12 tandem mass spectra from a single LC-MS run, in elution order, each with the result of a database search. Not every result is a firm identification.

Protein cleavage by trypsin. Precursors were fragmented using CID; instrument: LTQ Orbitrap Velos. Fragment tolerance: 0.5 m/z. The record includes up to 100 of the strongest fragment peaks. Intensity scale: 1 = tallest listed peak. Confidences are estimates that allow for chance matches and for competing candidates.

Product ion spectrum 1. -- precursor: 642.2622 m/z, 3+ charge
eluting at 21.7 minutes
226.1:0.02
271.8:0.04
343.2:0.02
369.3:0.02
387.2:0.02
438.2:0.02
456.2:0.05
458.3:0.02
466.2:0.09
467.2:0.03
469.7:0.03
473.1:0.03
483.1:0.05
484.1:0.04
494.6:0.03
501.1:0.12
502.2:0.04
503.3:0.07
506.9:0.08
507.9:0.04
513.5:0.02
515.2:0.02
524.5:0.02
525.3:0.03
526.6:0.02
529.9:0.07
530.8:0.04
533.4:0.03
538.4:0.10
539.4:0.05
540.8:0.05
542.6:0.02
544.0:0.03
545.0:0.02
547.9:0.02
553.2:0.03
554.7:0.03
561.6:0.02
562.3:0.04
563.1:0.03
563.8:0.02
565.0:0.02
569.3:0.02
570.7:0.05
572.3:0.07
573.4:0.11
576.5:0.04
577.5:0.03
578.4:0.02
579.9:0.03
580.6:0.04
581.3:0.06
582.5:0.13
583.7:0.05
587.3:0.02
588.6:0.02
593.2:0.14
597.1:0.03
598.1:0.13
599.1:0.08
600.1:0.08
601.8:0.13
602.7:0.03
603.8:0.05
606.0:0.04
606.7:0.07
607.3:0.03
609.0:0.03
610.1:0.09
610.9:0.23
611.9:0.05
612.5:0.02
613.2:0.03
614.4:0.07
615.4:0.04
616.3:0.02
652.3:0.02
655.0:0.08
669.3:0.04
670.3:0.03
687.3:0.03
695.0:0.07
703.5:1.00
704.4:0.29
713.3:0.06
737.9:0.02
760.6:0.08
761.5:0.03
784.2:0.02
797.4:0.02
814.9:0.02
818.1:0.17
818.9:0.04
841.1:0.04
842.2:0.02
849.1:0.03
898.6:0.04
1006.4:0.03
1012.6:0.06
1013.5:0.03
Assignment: EC[+57.0215]N[+0.9840]NPAPQN[+0.9840]GGASC[+57.0215]PGHR, 50% or EC[+57.0215]NN[+0.9840]PAPQN[+0.9840]GGASC[+57.0215]PGHR, 20% or EC[+57.0215]N[+0.9840]NPAPQNGGASC[+57.0215]PGHR via the M+1 peak, 15% or EC[+57.0215]N[+0.9840]NPAPQ[+0.9840]NGGASC[+57.0215]PGHR, 5%
Peak annotations (first sequence): 703.5 [y14++] | 610.9 [y12-H2O++] | 598.1 [b5-H2O or b12-H2O++] | 501.1 [b4-H2O] | 466.2 [y4] | 713.3 [y6] | 467.2 [y4 iso1] | 687.3 [b6]

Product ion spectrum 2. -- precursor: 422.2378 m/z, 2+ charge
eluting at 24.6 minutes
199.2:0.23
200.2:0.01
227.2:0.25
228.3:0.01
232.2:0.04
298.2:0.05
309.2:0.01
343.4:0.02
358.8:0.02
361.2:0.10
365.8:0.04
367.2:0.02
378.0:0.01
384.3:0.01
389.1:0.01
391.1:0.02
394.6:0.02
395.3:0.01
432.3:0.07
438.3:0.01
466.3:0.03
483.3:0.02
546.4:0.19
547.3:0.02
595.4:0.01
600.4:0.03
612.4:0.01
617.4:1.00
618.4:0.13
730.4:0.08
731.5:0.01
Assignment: ILANAEGR, 99%
Precursor error: +0.0 ppm; Order taken from the database: G7-R8
Peak annotations: 617.4 [y6] | 227.2 [b2] | 199.2 [a2] | 546.4 [y5] | 618.4 [y6 iso1] | 361.2 [y3] | 730.4 [y7] | 432.3 [y4] | 298.2 [b3] | 365.8 [y7++] | 232.2 [y2] | 466.3 [b5-NH3] | 600.4 [y6-NH3] | 547.3 [y5 iso1] | 483.3 [b5] | 731.5 [y7 iso1] | 612.4 [b6]

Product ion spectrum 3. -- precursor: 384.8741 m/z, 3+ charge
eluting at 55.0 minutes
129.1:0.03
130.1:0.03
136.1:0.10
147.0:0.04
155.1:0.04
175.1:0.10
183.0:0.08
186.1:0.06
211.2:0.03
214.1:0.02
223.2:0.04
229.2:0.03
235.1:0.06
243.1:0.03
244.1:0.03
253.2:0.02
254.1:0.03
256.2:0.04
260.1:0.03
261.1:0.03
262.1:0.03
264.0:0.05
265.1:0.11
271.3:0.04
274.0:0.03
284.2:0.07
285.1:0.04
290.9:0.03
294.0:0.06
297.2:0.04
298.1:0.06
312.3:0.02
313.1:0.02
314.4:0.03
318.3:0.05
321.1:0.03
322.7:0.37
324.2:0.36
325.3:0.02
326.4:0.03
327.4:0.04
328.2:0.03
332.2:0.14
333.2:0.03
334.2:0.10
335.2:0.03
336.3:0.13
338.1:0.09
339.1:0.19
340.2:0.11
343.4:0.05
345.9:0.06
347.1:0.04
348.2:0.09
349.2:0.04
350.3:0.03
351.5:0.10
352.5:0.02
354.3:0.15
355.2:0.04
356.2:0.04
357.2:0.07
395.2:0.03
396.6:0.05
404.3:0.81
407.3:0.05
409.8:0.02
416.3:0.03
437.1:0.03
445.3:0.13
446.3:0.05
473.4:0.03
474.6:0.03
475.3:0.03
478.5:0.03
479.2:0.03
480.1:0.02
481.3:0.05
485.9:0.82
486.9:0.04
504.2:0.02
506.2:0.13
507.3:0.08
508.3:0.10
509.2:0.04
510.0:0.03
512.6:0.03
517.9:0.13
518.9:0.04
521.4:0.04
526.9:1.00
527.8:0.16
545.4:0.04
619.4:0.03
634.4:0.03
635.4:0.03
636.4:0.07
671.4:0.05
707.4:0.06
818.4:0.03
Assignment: VPHFPEIGQK via the M+1 peak, 90%
Order taken from the database: P2-H3, P5-E6, G8-Q9
Peak annotations: 526.9 [y9++] | 354.3 [b6++] | 332.2 [y3] | 336.3 [y6++] | 445.3 [y4] | 517.9 [y9-H2O++] | 334.2 [b3] | 707.4 [b6] | 446.3 [y4 iso1] | 671.4 [y6] | 481.3 [b4] | 147.0 [y1] | 818.4 [y7]

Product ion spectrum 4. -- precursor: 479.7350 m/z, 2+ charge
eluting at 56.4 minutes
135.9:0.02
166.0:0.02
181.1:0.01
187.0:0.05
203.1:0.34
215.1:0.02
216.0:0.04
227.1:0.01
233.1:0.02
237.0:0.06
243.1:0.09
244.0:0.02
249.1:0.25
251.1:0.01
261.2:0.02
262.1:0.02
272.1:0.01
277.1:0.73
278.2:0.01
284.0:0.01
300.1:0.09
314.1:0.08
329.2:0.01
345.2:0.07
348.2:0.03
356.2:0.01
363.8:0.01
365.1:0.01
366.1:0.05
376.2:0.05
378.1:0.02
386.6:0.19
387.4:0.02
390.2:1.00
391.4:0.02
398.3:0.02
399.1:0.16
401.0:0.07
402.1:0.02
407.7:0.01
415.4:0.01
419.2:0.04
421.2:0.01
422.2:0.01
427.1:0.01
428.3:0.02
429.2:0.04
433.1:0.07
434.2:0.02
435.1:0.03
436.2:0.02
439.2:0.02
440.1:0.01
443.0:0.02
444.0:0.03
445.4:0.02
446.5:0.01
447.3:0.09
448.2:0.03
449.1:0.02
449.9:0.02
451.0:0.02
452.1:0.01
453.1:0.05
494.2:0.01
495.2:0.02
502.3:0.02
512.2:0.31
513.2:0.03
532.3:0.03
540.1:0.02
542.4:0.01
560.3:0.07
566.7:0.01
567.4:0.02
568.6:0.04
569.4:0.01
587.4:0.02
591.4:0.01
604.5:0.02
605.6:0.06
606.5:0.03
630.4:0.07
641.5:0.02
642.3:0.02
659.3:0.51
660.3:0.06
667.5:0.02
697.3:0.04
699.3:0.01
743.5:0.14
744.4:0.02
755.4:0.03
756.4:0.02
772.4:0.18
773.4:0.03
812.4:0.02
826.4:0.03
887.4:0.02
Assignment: ADIFLHEN, 99%
Precursor error: -0.2 ppm; Order taken from the database: A1-D2
Peak annotations: 659.3 [y5] | 512.2 [y4] | 386.6 [y6++] | 772.4 [y6] | 399.1 [y3] | 447.3 [b4] | 300.1 [b3] | 560.3 [b5] | 660.3 [y5 iso1] | 187.0 [b2] | 429.2 [b4-H2O] | 697.3 [b6] | 419.2 [a4] | 755.4 [y6-NH3] | 532.3 [a5] | 773.4 [y6 iso1] | 448.2 [b4 iso1] | 826.4 [b7] | 513.2 [y4 iso1] | 495.2 [y4-NH3] | 642.3 [y5-NH3] | 756.4 [y6-NH3 iso1]

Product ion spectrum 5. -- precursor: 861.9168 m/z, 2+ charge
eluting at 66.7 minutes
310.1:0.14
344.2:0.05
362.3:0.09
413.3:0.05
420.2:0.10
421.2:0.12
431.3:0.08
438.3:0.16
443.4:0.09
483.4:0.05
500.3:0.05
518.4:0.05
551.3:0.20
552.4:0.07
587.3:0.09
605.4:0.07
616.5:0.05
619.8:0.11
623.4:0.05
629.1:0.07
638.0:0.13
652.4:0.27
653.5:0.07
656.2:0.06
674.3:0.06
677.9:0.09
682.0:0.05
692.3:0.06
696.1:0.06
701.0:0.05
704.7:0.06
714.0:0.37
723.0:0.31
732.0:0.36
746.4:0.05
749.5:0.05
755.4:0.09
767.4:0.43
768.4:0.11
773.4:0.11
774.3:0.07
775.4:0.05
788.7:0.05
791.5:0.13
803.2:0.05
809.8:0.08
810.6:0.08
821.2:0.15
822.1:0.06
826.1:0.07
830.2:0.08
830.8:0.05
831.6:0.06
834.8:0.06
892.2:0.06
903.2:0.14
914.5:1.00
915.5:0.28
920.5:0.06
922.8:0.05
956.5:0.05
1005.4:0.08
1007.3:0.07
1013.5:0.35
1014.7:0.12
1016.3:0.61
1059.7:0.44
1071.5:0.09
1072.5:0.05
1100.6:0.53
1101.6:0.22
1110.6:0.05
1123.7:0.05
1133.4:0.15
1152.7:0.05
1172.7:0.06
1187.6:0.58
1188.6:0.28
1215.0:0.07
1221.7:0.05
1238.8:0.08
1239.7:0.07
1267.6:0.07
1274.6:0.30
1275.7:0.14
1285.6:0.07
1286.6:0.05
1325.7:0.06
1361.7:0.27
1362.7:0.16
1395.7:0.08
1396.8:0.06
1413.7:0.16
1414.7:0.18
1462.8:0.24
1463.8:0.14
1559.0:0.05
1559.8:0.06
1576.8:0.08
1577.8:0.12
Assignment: FLTSSSSVM[+15.9949]DTLQYK, 99%
Precursor error: +0.5 ppm; Order taken from the database: F1-L2
Peak annotations: 914.5 [y7] | 1187.6 [y10] | 1100.6 [y9] | 767.4 [y6] | 732.0 [y13++] | 1013.5 [y8] | 723.0 [y13-H2O++] | 1274.6 [y11] | 915.5 [y7 iso1] | 1188.6 [y10 iso1] | 652.4 [y5] | 1361.7 [y12] | 1462.8 [y13] | 1101.6 [y9 iso1] | 551.3 [y4] | 438.3 [y3] | 1413.7 [b13] | 1362.7 [y12 iso1] | 1463.8 [y13 iso1] | 1275.7 [y11 iso1] | 310.1 [y2] | 791.5 [b8-H2O] | 638.0 [y11++] | 1014.7 [y8 iso1] | 421.2 [y3-NH3 or a4] | 768.4 [y6 iso1] | 420.2 [y3-H2O] | 362.3 [b3] | 1071.5 [b10] | 431.3 [b4-H2O] | 1576.8 [b14] | 1395.7 [b13-H2O] | 1285.6 [b12] | 1267.6 [b12-H2O] | 552.4 [y4 iso1] | 605.4 [b6-H2O] | 653.5 [y5 iso1] | 1396.8 [b13-H2O iso1] | 1559.8 [b14-NH3] | 1172.7 [b11] | 692.3 [b7-H2O] | 749.5 [y6-H2O] | 956.5 [b9] | 518.4 [b5-H2O] | 344.2 [b3-H2O] | 1072.5 [b10 iso1] | 1286.6 [b12 iso1] | 623.4 [b6]

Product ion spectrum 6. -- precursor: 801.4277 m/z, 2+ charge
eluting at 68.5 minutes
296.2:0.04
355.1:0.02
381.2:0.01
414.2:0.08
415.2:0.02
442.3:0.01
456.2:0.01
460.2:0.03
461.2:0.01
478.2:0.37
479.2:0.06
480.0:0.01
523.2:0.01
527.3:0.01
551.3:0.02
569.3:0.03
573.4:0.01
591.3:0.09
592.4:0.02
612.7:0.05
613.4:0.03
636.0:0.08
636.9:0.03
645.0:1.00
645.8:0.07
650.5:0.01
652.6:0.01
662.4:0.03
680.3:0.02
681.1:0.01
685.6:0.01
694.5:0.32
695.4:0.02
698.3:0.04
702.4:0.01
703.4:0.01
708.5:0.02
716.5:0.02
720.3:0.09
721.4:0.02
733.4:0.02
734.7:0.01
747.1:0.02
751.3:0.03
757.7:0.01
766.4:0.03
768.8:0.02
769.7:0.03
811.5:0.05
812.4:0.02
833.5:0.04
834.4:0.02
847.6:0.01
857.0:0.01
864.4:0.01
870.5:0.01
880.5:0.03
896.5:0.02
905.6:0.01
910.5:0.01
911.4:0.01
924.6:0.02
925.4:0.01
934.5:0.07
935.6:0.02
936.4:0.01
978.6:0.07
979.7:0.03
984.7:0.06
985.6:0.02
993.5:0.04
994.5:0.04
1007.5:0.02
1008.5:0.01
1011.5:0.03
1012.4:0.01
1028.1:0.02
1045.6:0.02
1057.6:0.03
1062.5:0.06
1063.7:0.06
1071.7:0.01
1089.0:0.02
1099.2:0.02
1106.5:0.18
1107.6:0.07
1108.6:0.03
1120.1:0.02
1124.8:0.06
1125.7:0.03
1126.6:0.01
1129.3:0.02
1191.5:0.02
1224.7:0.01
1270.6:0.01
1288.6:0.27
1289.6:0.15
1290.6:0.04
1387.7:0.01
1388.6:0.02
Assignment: ITVPEQTLEIPSM[+15.9949]K, 95% or ITVPEQTLEIP[+15.9949]SMK, 5%
Localization is not certain.
Precursor error: +1.6 ppm; Order taken from the database: I1-T2, P4-E5, P11-K14
Peak annotations (first sequence): 645.0 [y11++] | 478.2 [y4] | 694.5 [y12++] | 1288.6 [y11] | 1106.5 [b10-H2O] | 1289.6 [y11 iso1] | 591.3 [y5] | 720.3 [y6] | 636.0 [y11-H2O++] | 934.5 [y8] | 479.2 [y4 iso1] | 1062.5 [y9] | 994.5 [b9-NH3] | 993.5 [b9-H2O] | 833.5 [y7] | 296.2 [b3-H2O] | 751.3 [b7-H2O] | 460.2 [y4-H2O] | 1011.5 [b9] | 834.4 [y7 iso1] | 592.4 [y5 iso1] | 721.4 [y6 iso1] | 935.6 [y8 iso1] | 1012.4 [b9 iso1]

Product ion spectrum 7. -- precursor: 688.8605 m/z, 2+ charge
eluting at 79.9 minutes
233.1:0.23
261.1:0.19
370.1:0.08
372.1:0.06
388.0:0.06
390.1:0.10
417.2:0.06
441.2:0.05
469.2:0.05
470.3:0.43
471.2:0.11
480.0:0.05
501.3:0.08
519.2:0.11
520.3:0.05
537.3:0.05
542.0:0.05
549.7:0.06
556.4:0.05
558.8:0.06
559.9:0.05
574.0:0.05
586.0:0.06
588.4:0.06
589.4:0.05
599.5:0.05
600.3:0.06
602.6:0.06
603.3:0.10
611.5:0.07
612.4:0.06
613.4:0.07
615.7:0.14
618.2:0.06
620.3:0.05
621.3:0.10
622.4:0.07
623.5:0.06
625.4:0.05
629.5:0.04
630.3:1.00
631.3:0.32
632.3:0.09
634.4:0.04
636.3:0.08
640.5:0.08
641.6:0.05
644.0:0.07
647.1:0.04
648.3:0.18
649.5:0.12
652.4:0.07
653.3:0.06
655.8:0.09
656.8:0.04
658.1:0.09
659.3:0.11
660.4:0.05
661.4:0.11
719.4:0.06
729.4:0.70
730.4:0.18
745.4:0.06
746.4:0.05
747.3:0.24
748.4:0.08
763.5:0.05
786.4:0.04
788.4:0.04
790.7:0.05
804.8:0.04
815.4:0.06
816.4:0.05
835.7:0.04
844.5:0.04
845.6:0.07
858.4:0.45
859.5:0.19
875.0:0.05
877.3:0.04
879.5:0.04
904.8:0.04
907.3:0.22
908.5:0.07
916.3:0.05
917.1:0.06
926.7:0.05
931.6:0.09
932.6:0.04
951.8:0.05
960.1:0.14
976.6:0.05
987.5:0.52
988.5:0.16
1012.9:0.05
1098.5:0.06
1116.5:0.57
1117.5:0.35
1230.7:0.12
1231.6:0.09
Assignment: FLEEEVC[+57.0215]PLLK, 99%
Precursor error: +0.5 ppm; Order taken from the database: F1-L2, P8-L10
Peak annotations: 630.3 [y5] | 729.4 [y6] | 1116.5 [y9] | 987.5 [y8] | 858.4 [y7] | 470.3 [y4] | 631.3 [y5 iso1] | 747.3 [b6] | 233.1 [a2] | 907.3 [b7] | 859.5 [y7 iso1] | 261.1 [b2] | 730.4 [y6 iso1] | 648.3 [b5] | 988.5 [y8 iso1] | 1230.7 [b10] | 519.2 [b4] | 471.2 [y4 iso1] | 390.1 [b3] | 1231.6 [b10 iso1] | 501.3 [b4-H2O] | 748.4 [b6 iso1] | 372.1 [b3-H2O] | 1098.5 [y9-H2O] | 620.3 [a5] | 520.3 [b4 iso1]

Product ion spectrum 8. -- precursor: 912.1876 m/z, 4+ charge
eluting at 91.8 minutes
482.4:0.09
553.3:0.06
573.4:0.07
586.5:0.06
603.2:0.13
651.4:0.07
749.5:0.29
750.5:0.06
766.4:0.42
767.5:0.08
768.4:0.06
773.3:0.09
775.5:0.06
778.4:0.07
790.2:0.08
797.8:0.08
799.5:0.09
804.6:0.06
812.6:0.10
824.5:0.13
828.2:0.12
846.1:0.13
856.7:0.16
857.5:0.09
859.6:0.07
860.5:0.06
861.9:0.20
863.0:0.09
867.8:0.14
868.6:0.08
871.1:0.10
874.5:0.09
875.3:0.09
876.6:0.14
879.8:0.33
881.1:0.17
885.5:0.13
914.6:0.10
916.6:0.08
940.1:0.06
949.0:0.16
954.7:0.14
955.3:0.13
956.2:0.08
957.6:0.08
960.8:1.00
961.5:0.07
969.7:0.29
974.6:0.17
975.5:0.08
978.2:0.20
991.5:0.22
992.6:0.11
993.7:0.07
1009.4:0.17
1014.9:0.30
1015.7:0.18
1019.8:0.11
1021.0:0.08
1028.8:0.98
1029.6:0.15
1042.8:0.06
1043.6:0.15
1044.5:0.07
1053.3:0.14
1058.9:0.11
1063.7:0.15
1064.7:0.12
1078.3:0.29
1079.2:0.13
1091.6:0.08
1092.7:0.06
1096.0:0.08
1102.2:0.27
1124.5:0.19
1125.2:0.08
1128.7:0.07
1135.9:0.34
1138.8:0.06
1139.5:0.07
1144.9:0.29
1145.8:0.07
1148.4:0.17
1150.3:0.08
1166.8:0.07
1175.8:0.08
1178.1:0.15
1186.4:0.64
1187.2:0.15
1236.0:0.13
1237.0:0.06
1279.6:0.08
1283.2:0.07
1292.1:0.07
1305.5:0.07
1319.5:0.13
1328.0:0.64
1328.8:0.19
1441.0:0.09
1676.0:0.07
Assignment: NVQFNYPQPSVTDVTQN[+0.9840]SFHN[+0.9840]YFGGSEIVVAGK, 70% or NVQFNYPQPSVTDVTQ[+0.9840]N[+0.9840]SFHNYFGGSEIVVAGK, 15% or NVQFNYPQPSVTDVTQ[+0.9840]NSFHN[+0.9840]YFGGSEIVVAGK, 5%
Localization is not certain.
Peak annotations (first sequence): 960.8 [y27+++] | 1028.8 [y19++] | 1186.4 [y22++] | 1328.0 [y25++] | 766.4 [b6] | 1135.9 [y21++] | 991.5 [b8] | 1063.7 [y11] | 1053.3 [y29+++] | 1236.0 [y23++] | 603.2 [b5] | 1064.7 [y11 iso1] | 992.6 [b8 iso1] | 914.6 [y17++] | 1441.0 [y27++] | 767.5 [b6 iso1] | 916.6 [y10] | 1279.6 [y24++] | 1292.1 [b22++] | 859.6 [y9] | 1283.2 [b22-H2O++] | 586.5 [y6]

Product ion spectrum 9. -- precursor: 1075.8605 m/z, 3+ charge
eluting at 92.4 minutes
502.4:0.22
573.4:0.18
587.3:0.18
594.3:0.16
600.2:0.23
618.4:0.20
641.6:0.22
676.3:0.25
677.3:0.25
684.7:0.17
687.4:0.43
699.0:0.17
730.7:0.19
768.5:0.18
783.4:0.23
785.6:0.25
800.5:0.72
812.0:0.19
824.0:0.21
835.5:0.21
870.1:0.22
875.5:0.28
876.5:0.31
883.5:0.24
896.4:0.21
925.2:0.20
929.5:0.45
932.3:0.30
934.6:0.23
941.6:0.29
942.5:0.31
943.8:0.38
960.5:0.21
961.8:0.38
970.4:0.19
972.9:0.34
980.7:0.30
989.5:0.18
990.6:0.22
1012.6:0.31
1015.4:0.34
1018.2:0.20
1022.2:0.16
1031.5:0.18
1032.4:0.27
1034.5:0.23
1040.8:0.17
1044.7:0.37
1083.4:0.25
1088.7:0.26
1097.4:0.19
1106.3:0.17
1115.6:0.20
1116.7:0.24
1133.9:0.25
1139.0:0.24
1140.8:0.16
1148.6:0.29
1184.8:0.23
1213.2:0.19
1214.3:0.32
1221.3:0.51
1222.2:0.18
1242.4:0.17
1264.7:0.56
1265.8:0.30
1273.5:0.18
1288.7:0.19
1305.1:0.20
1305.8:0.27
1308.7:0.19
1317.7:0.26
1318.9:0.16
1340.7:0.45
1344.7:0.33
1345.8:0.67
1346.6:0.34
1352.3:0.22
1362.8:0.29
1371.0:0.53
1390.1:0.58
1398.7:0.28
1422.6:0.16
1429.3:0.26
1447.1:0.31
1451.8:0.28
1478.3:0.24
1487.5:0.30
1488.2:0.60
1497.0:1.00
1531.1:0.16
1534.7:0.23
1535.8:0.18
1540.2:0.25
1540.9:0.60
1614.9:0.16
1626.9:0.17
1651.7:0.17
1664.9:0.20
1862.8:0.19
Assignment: GC[+57.0215]PAVMPIDHVYGTLGIVGATTTQ[+0.9840]SYSDVSK, 80%
Peak annotations: 1497.0 [b29++] | 1345.8 [y13] | 1390.1 [b27++] | 1264.7 [b25++] | 1371.0 [y26++] | 1221.3 [b24++] | 1340.7 [b12] | 943.8 [y19++] | 1015.4 [y9] | 1346.6 [y13 iso1] | 1447.1 [b28++] | 1305.8 [y25++] | 785.6 [y7] | 1540.2 [b30++] | 1116.7 [y10] | 896.4 [y8-H2O] | 1288.7 [y12] | 1106.3 [b22++] | 1614.9 [y16]

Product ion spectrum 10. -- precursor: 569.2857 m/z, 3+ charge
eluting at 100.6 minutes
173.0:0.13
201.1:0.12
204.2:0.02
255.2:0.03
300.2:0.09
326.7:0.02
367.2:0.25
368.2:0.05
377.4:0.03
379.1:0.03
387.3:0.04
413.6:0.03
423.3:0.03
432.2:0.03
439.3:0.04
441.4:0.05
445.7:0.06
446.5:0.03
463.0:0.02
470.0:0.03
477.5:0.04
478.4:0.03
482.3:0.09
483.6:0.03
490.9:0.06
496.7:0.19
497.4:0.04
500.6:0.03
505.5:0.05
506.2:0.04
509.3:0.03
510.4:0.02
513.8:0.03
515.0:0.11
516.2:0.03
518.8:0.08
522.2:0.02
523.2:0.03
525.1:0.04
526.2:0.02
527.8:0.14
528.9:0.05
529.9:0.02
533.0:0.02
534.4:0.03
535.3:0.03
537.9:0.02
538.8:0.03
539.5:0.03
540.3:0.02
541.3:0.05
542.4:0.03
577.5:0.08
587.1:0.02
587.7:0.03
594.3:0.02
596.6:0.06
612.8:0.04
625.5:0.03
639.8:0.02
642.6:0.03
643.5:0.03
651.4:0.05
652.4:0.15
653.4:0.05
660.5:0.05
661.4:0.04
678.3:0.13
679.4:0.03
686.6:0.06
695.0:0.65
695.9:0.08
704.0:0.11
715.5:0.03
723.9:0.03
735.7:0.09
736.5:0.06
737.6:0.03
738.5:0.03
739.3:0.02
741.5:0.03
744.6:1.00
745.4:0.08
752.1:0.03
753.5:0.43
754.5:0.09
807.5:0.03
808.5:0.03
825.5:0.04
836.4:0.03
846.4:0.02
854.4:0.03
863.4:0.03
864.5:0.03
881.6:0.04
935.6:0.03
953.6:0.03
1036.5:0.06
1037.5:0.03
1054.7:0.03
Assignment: SLVSQYFQTVADYGK, 99%
Precursor error: -0.4 ppm; Order taken from the database: S1-L2, Q5-Y6, F7-Q8, G14-K15
Peak annotations: 744.6 [y13-H2O++] | 695.0 [y12-H2O++] | 753.5 [y13++ or y7] | 367.2 [y3] | 652.4 [y6] | 527.8 [b9++] | 678.3 [b6] | 201.1 [b2] | 704.0 [y12++] | 515.0 [y9++] | 482.3 [y4] | 300.2 [b3] | 577.5 [b10++] | 368.2 [y3 iso1] | 653.4 [y6 iso1] | 387.3 [b4] | 953.6 [b8] | 679.4 [b6 iso1] | 204.2 [y2]

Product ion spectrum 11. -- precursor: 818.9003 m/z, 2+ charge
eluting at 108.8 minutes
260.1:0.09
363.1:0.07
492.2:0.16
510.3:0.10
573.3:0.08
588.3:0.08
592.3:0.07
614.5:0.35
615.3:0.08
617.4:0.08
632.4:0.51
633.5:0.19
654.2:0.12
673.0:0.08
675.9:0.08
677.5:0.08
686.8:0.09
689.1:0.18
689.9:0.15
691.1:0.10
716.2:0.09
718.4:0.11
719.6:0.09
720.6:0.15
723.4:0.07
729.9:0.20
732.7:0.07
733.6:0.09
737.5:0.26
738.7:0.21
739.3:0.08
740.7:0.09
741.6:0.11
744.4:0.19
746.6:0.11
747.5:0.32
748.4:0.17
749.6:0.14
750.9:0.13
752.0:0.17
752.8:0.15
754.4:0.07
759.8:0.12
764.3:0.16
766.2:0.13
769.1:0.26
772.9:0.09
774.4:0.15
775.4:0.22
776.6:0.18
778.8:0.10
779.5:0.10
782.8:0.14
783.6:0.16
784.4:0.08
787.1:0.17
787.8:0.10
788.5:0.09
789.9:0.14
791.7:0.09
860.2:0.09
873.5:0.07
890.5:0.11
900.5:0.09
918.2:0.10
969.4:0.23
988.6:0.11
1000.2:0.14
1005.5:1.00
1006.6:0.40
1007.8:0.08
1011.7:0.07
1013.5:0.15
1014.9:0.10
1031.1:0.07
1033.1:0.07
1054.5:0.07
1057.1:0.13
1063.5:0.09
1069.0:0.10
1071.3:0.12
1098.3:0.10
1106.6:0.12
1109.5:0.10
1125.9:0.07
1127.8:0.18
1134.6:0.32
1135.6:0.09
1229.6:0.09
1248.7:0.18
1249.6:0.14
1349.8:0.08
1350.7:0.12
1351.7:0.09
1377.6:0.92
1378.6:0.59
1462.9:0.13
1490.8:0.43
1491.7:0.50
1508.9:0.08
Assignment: KMEN[+0.9840]WLSDWWLK, 50%
Peak annotations: 1005.5 [b8] | 1377.6 [y10 or b10] | 632.4 [y4] | 1490.8 [b11] | 1006.6 [b8 iso1] | 614.5 [y4-H2O] | 747.5 [y5] | 775.4 [a6] | 633.5 [y4 iso1] | 1248.7 [y9] | 748.4 [y5 iso1] | 1249.6 [y9 iso1] | 890.5 [b7] | 260.1 [b2 or y2] | 1508.9 [y11] | 873.5 [b7-NH3]

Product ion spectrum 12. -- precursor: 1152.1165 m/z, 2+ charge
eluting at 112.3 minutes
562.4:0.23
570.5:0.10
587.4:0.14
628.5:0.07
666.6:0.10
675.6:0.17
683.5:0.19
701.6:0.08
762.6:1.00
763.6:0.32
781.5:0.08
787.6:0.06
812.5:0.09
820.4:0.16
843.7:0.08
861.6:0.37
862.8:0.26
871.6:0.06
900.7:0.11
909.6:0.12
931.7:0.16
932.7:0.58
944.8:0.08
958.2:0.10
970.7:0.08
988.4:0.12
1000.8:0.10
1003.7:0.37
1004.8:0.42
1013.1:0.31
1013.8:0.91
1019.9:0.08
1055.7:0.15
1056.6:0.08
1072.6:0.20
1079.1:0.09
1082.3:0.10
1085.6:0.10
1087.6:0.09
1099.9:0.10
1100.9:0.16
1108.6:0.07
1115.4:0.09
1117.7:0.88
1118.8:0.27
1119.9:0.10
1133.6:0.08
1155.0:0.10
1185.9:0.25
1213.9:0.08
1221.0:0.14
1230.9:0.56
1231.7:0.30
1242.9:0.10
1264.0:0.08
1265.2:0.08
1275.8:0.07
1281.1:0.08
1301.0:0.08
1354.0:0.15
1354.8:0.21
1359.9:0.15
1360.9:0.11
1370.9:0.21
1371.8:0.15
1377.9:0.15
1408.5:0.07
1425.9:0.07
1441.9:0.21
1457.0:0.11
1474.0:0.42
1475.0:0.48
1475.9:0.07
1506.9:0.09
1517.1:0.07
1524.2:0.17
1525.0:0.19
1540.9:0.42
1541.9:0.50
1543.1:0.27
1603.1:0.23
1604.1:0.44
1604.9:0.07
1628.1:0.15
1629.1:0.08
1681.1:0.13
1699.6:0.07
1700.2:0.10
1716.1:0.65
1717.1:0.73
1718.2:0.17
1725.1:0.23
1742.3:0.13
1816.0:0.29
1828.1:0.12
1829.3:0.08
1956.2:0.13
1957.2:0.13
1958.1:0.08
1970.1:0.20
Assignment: YNPLVLENELN[+0.9840]AAVSLSGASLK, 50% or YNPLVLEN[+0.9840]ELNAAVSLSGASLK, 35% or YNPLVLENELNAAVSLSGASLK via the M+1 peak, 5%
Peak annotations (first sequence): 762.6 [y8] | 1013.8 [y20++] | 932.7 [y10] | 1541.9 [b14] | 1475.0 [y15] | 1604.1 [y16] | 861.6 [y9] | 1003.7 [y11] | 763.6 [y8 iso1] | 1816.0 [y18] | 1185.9 [b10] | 562.4 [y6] | 1354.8 [b12-NH3] | 1072.6 [b9] | 1525.0 [b14-NH3] | 683.5 [b6-NH3] | 675.6 [y7] | 1055.7 [b9-NH3] | 587.4 [b5] | 1457.0 [y15-H2O] | 570.5 [b5-NH3] | 812.5 [b7-NH3] | 1213.9 [y13-H2O] | 1056.6 [b9-NH3 iso1] | 1475.9 [y15 iso1] | 1425.9 [b13-NH3] | 1604.9 [y16 iso1]